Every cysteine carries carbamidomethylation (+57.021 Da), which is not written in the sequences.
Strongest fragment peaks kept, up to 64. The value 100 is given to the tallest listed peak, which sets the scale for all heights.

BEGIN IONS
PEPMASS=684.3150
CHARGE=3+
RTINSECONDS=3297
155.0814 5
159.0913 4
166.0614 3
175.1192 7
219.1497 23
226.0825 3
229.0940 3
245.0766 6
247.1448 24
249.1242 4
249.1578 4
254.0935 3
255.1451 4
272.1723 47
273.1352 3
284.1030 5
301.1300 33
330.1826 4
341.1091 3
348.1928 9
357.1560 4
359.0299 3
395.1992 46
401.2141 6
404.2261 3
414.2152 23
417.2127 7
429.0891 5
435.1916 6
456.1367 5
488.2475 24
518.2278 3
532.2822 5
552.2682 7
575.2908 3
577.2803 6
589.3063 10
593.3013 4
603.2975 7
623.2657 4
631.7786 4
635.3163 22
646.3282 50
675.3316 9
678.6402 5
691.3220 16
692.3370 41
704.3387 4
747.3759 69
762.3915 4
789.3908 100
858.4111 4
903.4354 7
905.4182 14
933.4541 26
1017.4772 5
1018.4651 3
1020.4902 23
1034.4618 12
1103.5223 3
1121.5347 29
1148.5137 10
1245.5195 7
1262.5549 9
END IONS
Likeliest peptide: YHIYNVDENNPGFSEPR - confident, 99%
Modifications: none | Elemental formula: C91H127N25O30 | Backbone bonds with an ion: 14 of 16 | Organism: Danio rerio | Precursor neutral mass: 2049.923 Da | Residues the ladder does not order: Y1-H2, V6-D7
Labelled peaks: 175.12 is y1, 272.17 is y2, 401.21 is y3, 488.25 is y4, 635.32 is y5, 692.34 is y6, 789.39 is y7, 395.20 is y7++, 903.44 is y8, 1017.48 is y9, 301.13 is b2, 414.22 is b3, 577.28 is b4, 691.32 is b5, 905.42 is b7, 1034.46 is b8, 1148.51 is b9, 1262.55 is b10, 631.78 is b10++, 255.15 is y2-NH3, 1245.52 is b10-NH3, 623.27 is b10-NH3++, 273.14 is a2, 678.64 is prec-NH3+++, 155.08 is int PG, 229.09 is int NN, 245.08 is int DE, 518.23 is int PGFSE
Probable second peptide in the scan: VFTSWTGGGAAASR (2+), giving 247.14 is b2, 348.19 is b3, 404.23 is y4, 532.28 is y6, 589.31 is y7, 646.33 is y8, 747.38 is y9, 933.45 is y10, 1020.49 is y11, 1121.53 is y12

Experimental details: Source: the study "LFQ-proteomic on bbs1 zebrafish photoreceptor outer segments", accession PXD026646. Sample: Danio rerio. Experimental condition: material: photoreceptor outer segments (retina); genotype: wild type sibling; time: adult, 5 months; extract: sucrose gradient enriched outer segments. Proteins were digested with trypsin. The peptide ions were fragmented by HCD; the mass spectrometer was Q Exactive HF.